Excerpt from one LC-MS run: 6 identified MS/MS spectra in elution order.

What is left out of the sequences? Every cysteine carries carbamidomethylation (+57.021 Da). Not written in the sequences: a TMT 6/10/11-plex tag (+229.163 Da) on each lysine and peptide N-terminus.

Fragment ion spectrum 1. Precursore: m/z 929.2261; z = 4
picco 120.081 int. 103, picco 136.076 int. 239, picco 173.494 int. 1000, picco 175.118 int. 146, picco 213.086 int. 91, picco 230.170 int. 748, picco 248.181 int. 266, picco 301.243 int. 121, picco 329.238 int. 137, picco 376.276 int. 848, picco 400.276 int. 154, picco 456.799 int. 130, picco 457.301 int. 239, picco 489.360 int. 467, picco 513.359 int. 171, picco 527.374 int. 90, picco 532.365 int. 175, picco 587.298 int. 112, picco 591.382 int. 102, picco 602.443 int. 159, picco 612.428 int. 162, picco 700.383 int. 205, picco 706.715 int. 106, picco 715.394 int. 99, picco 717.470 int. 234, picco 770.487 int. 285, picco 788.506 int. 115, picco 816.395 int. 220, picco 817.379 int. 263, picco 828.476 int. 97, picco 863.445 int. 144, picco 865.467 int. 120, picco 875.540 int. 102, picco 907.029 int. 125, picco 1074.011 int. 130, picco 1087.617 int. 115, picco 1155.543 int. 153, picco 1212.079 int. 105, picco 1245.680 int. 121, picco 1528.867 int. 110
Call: EEQAEPDGTEDADKSAYLM(ox)GLNSADLLK (0.90)
Modifications: oxidation on M19; Bonds covered: 7 of 27; Neutral mass: 3712.875 Da
Interpreted peaks:
picco 120.081 int. 103 <unassigned>, picco 136.076 int. 239 <imm. Y>, picco 173.494 int. 1000 <unassigned>, picco 175.118 int. 146 <unassigned>, picco 213.086 int. 91 <unassigned>, picco 230.170 int. 748 <cleaved tag>, picco 248.181 int. 266 <unassigned>, picco 301.243 int. 121 <unassigned>, picco 329.238 int. 137 <unassigned>, picco 376.276 int. 848 <y1>, picco 400.276 int. 154 <unassigned>, picco 456.799 int. 130 <unassigned>, picco 457.301 int. 239 <unassigned>, picco 489.360 int. 467 <y2>, picco 513.359 int. 171 <unassigned>, picco 527.374 int. 90 <unassigned>, picco 532.365 int. 175 <unassigned>, picco 587.298 int. 112 <unassigned>, picco 591.382 int. 102 <unassigned>, picco 602.443 int. 159 <y3>, picco 612.428 int. 162 <unassigned>, picco 700.383 int. 205 <unassigned>, picco 706.715 int. 106 <unassigned>, picco 715.394 int. 99 <unassigned>, picco 717.470 int. 234 <y4>, picco 770.487 int. 285 <unassigned>, picco 788.506 int. 115 <y5>, picco 816.395 int. 220 <b5>, picco 817.379 int. 263 <unassigned>, picco 828.476 int. 97 <unassigned>, picco 863.445 int. 144 <unassigned>, picco 865.467 int. 120 <unassigned>, picco 875.540 int. 102 <y6>, picco 907.029 int. 125 <unassigned>, picco 1074.011 int. 130 <unassigned>, picco 1087.617 int. 115 <unassigned>, picco 1155.543 int. 153 <unassigned>, picco 1212.079 int. 105 <unassigned>, picco 1245.680 int. 121 <unassigned>, picco 1528.867 int. 110 <unassigned>
Probable co-eluting peptide: VALVTASTDGIGLAIAR, charge 2, m/z 929.05; its peaks: 175.118 = y1 | 400.276 = b2 | 513.359 = b3 | 612.428 = b4 | 770.487 = y8 | 1087.617 = b9 | 1245.680 = y13 | 1528.867 = y16

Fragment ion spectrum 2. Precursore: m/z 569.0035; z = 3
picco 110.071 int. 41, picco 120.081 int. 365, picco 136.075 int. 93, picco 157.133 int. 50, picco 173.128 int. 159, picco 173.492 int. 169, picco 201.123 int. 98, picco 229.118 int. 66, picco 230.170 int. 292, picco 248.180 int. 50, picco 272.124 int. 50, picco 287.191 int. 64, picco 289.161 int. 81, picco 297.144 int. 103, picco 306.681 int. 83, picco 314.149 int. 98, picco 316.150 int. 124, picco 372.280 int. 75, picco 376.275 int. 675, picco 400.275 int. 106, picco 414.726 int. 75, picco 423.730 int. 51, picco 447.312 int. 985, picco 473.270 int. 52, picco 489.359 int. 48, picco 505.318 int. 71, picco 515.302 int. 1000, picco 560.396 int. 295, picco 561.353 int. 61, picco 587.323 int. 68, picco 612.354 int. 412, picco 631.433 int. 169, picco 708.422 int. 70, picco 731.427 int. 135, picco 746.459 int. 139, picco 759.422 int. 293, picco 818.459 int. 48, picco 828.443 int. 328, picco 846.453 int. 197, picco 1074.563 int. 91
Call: GIDPFSLDALAK (0.99)
Modifications: only the fixed ones; Bonds covered: 11 of 11; Neutral mass: 1703.989 Da
Interpreted peaks:
picco 110.071 int. 41 <unassigned>, picco 120.081 int. 365 <imm. F>, picco 136.075 int. 93 <unassigned>, picco 157.133 int. 50 <unassigned>, picco 173.128 int. 159 <SL-CO internal>, picco 173.492 int. 169 <unassigned>, picco 201.123 int. 98 <SL internal>, picco 229.118 int. 66 <ID internal>, picco 230.170 int. 292 <cleaved tag>, picco 248.180 int. 50 <unassigned>, picco 272.124 int. 50 <unassigned>, picco 287.191 int. 64 <b1>, picco 289.161 int. 81 <unassigned>, picco 297.144 int. 103 <unassigned>, picco 306.681 int. 83 <unassigned>, picco 314.149 int. 98 <unassigned>, picco 316.150 int. 124 <SLD internal>, picco 372.280 int. 75 <a2>, picco 376.275 int. 675 <y1>, picco 400.275 int. 106 <b2>, picco 414.726 int. 75 <unassigned>, picco 423.730 int. 51 <unassigned>, picco 447.312 int. 985 <y2>, picco 473.270 int. 52 <unassigned>, picco 489.359 int. 48 <unassigned>, picco 505.318 int. 71 <unassigned>, picco 515.302 int. 1000 <b3>, picco 560.396 int. 295 <y3>, picco 561.353 int. 61 <unassigned>, picco 587.323 int. 68 <unassigned>, picco 612.354 int. 412 <b4>, picco 631.433 int. 169 <y4>, picco 708.422 int. 70 <unassigned>, picco 731.427 int. 135 <a5>, picco 746.459 int. 139 <y5>, picco 759.422 int. 293 <b5>, picco 818.459 int. 48 <a6>, picco 828.443 int. 328 <b6-H2O>, picco 846.453 int. 197 <b6>, picco 1074.563 int. 91 <b8>

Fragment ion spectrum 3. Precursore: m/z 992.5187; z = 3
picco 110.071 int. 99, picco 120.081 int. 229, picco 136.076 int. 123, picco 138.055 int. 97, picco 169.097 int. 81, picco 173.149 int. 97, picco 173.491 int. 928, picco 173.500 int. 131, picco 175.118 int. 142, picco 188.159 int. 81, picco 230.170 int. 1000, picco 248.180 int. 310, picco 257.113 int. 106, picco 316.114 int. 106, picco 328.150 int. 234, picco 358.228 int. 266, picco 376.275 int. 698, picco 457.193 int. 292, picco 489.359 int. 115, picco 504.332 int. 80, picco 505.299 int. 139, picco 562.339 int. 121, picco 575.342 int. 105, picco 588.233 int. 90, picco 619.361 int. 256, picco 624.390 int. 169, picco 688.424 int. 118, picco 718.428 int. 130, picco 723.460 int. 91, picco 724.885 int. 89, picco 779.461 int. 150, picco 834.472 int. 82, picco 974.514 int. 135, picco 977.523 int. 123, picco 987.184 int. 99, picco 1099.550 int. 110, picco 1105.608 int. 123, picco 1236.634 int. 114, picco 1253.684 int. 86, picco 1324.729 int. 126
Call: QFPSQEEFKEMIEDAGFQK (0.90)
Modifications: only the fixed ones; Bonds covered: 5 of 18; Neutral mass: 2974.534 Da
Interpreted peaks:
picco 110.071 int. 99 <unassigned>, picco 120.081 int. 229 <imm. F>, picco 136.076 int. 123 <unassigned>, picco 138.055 int. 97 <unassigned>, picco 169.097 int. 81 <unassigned>, picco 173.149 int. 97 <unassigned>, picco 173.491 int. 928 <unassigned>, picco 173.500 int. 131 <unassigned>, picco 175.118 int. 142 <unassigned>, picco 188.159 int. 81 <unassigned>, picco 230.170 int. 1000 <cleaved tag>, picco 248.180 int. 310 <unassigned>, picco 257.113 int. 106 <unassigned>, picco 316.114 int. 106 <EDA internal>, picco 328.150 int. 234 <unassigned>, picco 358.228 int. 266 <b1>, picco 376.275 int. 698 <y1>, picco 457.193 int. 292 <unassigned>, picco 489.359 int. 115 <unassigned>, picco 504.332 int. 80 <y2>, picco 505.299 int. 139 <b2>, picco 562.339 int. 121 <unassigned>, picco 575.342 int. 105 <unassigned>, picco 588.233 int. 90 <unassigned>, picco 619.361 int. 256 <unassigned>, picco 624.390 int. 169 <unassigned>, picco 688.424 int. 118 <unassigned>, picco 718.428 int. 130 <unassigned>, picco 723.460 int. 91 <unassigned>, picco 724.885 int. 89 <unassigned>, picco 779.461 int. 150 <y5>, picco 834.472 int. 82 <unassigned>, picco 974.514 int. 135 <unassigned>, picco 977.523 int. 123 <unassigned>, picco 987.184 int. 99 <unassigned>, picco 1099.550 int. 110 <unassigned>, picco 1105.608 int. 123 <unassigned>, picco 1236.634 int. 114 <unassigned>, picco 1253.684 int. 86 <unassigned>, picco 1324.729 int. 126 <unassigned>

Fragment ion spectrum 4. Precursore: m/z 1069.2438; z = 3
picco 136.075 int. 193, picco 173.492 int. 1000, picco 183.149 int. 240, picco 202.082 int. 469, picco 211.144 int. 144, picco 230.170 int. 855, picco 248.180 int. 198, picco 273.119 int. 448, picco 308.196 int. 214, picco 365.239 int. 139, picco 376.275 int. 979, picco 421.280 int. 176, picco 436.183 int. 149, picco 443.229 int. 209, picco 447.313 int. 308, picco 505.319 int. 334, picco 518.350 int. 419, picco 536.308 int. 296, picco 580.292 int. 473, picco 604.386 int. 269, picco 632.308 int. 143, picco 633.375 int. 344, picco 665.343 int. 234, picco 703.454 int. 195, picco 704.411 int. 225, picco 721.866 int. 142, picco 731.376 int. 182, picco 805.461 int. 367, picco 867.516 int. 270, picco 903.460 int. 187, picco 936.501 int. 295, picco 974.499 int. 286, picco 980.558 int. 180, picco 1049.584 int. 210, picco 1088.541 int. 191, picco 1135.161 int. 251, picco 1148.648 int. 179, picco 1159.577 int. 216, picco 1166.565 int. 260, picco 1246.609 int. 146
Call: NSAYVTWDPPIIDGGSPIINYVVEK (0.90)
Modifications: only the fixed ones; Bonds covered: 7 of 24; Neutral mass: 3204.710 Da
Interpreted peaks:
picco 136.075 int. 193 <imm. Y>, picco 173.492 int. 1000 <unassigned>, picco 183.149 int. 240 <unassigned>, picco 202.082 int. 469 <GGS internal>, picco 211.144 int. 144 <unassigned>, picco 230.170 int. 855 <cleaved tag>, picco 248.180 int. 198 <unassigned>, picco 273.119 int. 448 <unassigned>, picco 308.196 int. 214 <PPI internal>, picco 365.239 int. 139 <unassigned>, picco 376.275 int. 979 <y1>, picco 421.280 int. 176 <PPII internal>, picco 436.183 int. 149 <unassigned>, picco 443.229 int. 209 <unassigned>, picco 447.313 int. 308 <unassigned>, picco 505.319 int. 334 <y2>, picco 518.350 int. 419 <unassigned>, picco 536.308 int. 296 <PPIID internal>, picco 580.292 int. 473 <unassigned>, picco 604.386 int. 269 <y3>, picco 632.308 int. 143 <unassigned>, picco 633.375 int. 344 <unassigned>, picco 665.343 int. 234 <b4>, picco 703.454 int. 195 <y4>, picco 704.411 int. 225 <unassigned>, picco 721.866 int. 142 <unassigned>, picco 731.376 int. 182 <unassigned>, picco 805.461 int. 367 <unassigned>, picco 867.516 int. 270 <unassigned>, picco 903.460 int. 187 <unassigned>, picco 936.501 int. 295 <unassigned>, picco 974.499 int. 286 <unassigned>, picco 980.558 int. 180 <y6>, picco 1049.584 int. 210 <unassigned>, picco 1088.541 int. 191 <unassigned>, picco 1135.161 int. 251 <unassigned>, picco 1148.648 int. 179 <unassigned>, picco 1159.577 int. 216 <unassigned>, picco 1166.565 int. 260 <b8>, picco 1246.609 int. 146 <unassigned>

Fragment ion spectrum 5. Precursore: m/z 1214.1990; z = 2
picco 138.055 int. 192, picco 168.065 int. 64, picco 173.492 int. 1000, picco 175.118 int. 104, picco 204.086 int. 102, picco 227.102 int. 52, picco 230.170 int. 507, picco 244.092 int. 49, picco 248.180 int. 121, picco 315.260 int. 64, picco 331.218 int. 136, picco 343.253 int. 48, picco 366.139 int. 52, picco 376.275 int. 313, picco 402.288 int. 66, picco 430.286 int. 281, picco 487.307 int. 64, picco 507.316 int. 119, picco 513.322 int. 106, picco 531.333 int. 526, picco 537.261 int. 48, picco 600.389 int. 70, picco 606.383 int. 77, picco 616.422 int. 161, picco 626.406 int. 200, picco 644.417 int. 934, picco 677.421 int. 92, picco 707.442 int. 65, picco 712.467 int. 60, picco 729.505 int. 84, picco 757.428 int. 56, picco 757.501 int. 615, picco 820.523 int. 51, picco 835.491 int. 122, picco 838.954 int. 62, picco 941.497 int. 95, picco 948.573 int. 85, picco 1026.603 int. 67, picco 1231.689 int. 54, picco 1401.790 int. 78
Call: TVTLIPGDGIGPEISAAVMK (0.99)
Modifications: only the fixed ones; Bonds covered: 13 of 19; Neutral mass: 2426.383 Da
Interpreted peaks:
picco 138.055 int. 192 <unassigned>, picco 168.065 int. 64 <unassigned>, picco 173.492 int. 1000 <unassigned>, picco 175.118 int. 104 <unassigned>, picco 204.086 int. 102 <unassigned>, picco 227.102 int. 52 <PE internal>, picco 230.170 int. 507 <cleaved tag>, picco 244.092 int. 49 <unassigned>, picco 248.180 int. 121 <unassigned>, picco 315.260 int. 64 <unassigned>, picco 331.218 int. 136 <b1>, picco 343.253 int. 48 <unassigned>, picco 366.139 int. 52 <unassigned>, picco 376.275 int. 313 <y1>, picco 402.288 int. 66 <a2>, picco 430.286 int. 281 <b2>, picco 487.307 int. 64 <unassigned>, picco 507.316 int. 119 <y2>, picco 513.322 int. 106 <b3-H2O>, picco 531.333 int. 526 <b3>, picco 537.261 int. 48 <unassigned>, picco 600.389 int. 70 <unassigned>, picco 606.383 int. 77 <y3>, picco 616.422 int. 161 <a4>, picco 626.406 int. 200 <b4-H2O>, picco 644.417 int. 934 <b4>, picco 677.421 int. 92 <y4>, picco 707.442 int. 65 <unassigned>, picco 712.467 int. 60 <unassigned>, picco 729.505 int. 84 <a5>, picco 757.428 int. 56 <unassigned>, picco 757.501 int. 615 <b5>, picco 820.523 int. 51 <unassigned>, picco 835.491 int. 122 <y6>, picco 838.954 int. 62 <unassigned>, picco 941.497 int. 95 <unassigned>, picco 948.573 int. 85 <y7>, picco 1026.603 int. 67 <b8>, picco 1231.689 int. 54 <y10>, picco 1401.790 int. 78 <y12>

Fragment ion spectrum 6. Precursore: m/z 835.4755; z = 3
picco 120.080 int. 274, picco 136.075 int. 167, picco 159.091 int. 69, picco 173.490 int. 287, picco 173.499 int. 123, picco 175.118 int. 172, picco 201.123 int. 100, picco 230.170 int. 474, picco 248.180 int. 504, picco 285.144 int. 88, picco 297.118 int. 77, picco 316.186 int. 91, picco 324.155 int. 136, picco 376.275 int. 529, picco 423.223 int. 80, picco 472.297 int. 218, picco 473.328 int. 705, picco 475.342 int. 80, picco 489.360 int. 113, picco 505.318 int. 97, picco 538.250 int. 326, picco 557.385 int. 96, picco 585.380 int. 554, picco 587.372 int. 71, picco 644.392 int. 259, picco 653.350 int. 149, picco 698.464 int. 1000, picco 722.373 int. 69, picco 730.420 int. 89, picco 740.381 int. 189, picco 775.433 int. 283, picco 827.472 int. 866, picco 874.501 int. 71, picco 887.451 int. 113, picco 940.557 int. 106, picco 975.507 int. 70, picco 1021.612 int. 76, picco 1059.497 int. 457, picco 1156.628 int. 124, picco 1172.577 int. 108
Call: ELIIPPEVDLSEIPGAQVTVR (0.90)
Modifications: only the fixed ones; Bonds covered: 9 of 20; Neutral mass: 2503.405 Da
Interpreted peaks:
picco 120.080 int. 274 <unassigned>, picco 136.075 int. 167 <unassigned>, picco 159.091 int. 69 <unassigned>, picco 173.490 int. 287 <unassigned>, picco 173.499 int. 123 <unassigned>, picco 175.118 int. 172 <y1>, picco 201.123 int. 100 <unassigned>, picco 230.170 int. 474 <cleaved tag>, picco 248.180 int. 504 <unassigned>, picco 285.144 int. 88 <unassigned>, picco 297.118 int. 77 <unassigned>, picco 316.186 int. 91 <unassigned>, picco 324.155 int. 136 <PPE internal>, picco 376.275 int. 529 <unassigned>, picco 423.223 int. 80 <PPEV internal>, picco 472.297 int. 218 <b2>, picco 473.328 int. 705 <unassigned>, picco 475.342 int. 80 <unassigned>, picco 489.360 int. 113 <unassigned>, picco 505.318 int. 97 <unassigned>, picco 538.250 int. 326 <PPEVD internal>, picco 557.385 int. 96 <a3>, picco 585.380 int. 554 <b3>, picco 587.372 int. 71 <unassigned>, picco 644.392 int. 259 <unassigned>, picco 653.350 int. 149 <unassigned>, picco 698.464 int. 1000 <b4>, picco 722.373 int. 69 <unassigned>, picco 730.420 int. 89 <y7>, picco 740.381 int. 189 <unassigned>, picco 775.433 int. 283 <unassigned>, picco 827.472 int. 866 <y8>, picco 874.501 int. 71 <unassigned>, picco 887.451 int. 113 <unassigned>, picco 940.557 int. 106 <y9>, picco 975.507 int. 70 <unassigned>, picco 1021.612 int. 76 <b7>, picco 1059.497 int. 457 <unassigned>, picco 1156.628 int. 124 <y11>, picco 1172.577 int. 108 <unassigned>

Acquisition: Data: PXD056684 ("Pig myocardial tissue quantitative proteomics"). Organism of origin: Sus scrofa domesticus. Experimental condition: strain: Large White; material: myocardial tissue. Proteins were subjected to digestion with trypsin. Acquired on Orbitrap Fusion with HCD.